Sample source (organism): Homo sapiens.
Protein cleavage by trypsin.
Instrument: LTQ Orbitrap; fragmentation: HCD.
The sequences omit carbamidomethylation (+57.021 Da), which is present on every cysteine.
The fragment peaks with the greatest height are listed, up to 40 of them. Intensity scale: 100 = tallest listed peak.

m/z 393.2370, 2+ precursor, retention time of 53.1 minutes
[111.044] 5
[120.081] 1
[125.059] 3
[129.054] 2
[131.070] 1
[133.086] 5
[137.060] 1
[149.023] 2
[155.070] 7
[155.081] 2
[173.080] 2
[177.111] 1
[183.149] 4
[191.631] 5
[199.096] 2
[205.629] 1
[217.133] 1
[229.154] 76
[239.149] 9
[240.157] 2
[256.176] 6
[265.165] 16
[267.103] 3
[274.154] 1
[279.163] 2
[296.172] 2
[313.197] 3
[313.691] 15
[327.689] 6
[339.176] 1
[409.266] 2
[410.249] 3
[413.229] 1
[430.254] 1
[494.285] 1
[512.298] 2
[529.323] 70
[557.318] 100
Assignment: not identified
Precursor neutral mass: 784.459 Da